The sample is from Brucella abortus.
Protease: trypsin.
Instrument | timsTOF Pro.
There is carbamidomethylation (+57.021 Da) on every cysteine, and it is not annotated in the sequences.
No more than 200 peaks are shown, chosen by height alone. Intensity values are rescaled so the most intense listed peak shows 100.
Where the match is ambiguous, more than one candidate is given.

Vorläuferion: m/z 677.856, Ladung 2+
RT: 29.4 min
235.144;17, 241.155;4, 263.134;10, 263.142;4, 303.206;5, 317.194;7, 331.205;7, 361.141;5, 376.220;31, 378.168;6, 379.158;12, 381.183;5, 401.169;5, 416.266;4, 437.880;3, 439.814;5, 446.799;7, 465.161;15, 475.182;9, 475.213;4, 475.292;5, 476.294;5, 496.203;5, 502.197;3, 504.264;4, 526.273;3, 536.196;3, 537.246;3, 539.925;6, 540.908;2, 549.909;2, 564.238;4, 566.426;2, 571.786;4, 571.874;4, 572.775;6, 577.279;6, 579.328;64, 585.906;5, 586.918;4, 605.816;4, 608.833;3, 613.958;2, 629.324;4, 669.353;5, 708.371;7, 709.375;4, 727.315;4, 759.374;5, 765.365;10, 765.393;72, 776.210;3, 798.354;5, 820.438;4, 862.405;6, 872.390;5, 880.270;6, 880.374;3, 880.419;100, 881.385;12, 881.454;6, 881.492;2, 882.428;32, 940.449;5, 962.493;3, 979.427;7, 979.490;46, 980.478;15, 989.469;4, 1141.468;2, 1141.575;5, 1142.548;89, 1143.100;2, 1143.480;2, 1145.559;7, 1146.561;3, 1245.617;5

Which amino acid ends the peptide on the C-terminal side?
Arginine, i.e. R.

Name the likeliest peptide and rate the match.
IVYVN(deam)GEYVAAR
Confidence in the match: almost certain
Runners-up: nothing close

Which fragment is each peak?
y3 (317.194), y4 (416.266), y5 (579.328), y6 (708.371), y7 (765.393), y8 (880.419), y9 (979.490), y10 (1142.548), b4 (475.292), y8-H2O (862.405), int. VY-CO (235.144), int. VY (263.142), int. YVN(deam) (378.168), int. VN(deam)GE (401.169), int. N(deam)GEY (465.161), y6 isotope (709.375)

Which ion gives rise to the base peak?
The ion y8 accounts for m/z 880.419: the last 8 residues (NGEYVAAR), charge 1+.

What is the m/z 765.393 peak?
m/z 765.393 = y7; the last 7 residues (GEYVAAR), charge 1+.

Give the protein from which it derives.
Probable branched-chain-amino-acid aminotransferase (BruAb2_0299, Q579F2), residues 12 to 23.